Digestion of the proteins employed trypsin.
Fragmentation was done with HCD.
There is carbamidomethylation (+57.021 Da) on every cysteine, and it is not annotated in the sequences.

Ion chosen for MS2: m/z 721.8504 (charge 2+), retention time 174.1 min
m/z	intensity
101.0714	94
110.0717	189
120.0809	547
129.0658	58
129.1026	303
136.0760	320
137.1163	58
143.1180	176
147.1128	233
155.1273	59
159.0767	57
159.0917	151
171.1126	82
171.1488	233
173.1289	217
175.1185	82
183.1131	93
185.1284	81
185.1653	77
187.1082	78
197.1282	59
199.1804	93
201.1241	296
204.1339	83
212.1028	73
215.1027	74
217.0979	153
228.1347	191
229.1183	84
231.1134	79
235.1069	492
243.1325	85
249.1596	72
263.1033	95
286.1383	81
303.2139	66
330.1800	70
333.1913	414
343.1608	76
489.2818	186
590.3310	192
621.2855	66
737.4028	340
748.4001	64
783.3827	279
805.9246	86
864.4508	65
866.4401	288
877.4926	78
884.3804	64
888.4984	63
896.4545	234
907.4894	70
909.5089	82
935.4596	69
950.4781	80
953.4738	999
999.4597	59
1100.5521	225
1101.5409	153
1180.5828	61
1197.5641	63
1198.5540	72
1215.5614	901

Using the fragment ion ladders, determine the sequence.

The precursor is at m/z 721.8504, its charge is 2+, and its neutral mass is 1441.686 Da.

y series, reading in from the C-terminus, initial value water plus a proton (19.018):
y1 147.1128: +128.0950 = K
y2 333.1913: +186.0785 = W
y 489.2818: +156.0905 = possibly R, or G + V (order not shown)
y 590.3310: +101.0492 = T
y 737.4028: +147.0718 = F
y 866.4401: +129.0373 = E
y 953.4738: +87.0337 = S
y 1100.5521: +147.0783 = F
y 1215.5614: +115.0093 = possibly D
MH+ - last y ion: 227.13 = possibly A + R, or L/I + N, or Q + V (order not shown)

The b series is read from the N-terminus and starts from a proton (1.007):
b 129.0658: +128.0585 = possibly Q, or A + G (order not shown)
b 228.1347: +99.0689 = V
b 343.1608: +115.0261 = possibly D

Partial sequence: [gap 128.0585]V[gap 115.0261]FSEFT[gap 156.0905]WK.

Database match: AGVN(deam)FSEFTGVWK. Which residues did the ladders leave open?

AG weighs 128.059, for the gap of 128.0585.
N(deam) weighs 115.027, for the gap of 115.0261.
GV weighs 156.090, for the gap of 156.0905.
The whole peptide comes to 1441.688 Da, against 1441.686 measured.

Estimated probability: 99%
Assigned peaks:
101.0714  a2
120.0809  immonium F
129.0658  b2
129.1026  y1-H2O
147.1128  y1
159.0767  int TG
159.0917  immonium W
187.1082  int VN(deam)-CO
215.1027  int VN(deam)
217.0979  int FS-H2O
228.1347  b3
235.1069  int FS
263.1033  int N(deam)F
333.1913  y2
343.1608  b4
489.2818  y4
590.3310  y5
737.4028  y6
866.4401  y7
935.4596  y8-H2O
953.4738  y8
1100.5521  y9
1197.5641  y10-H2O
1198.5540  y10-NH3
1215.5614  y10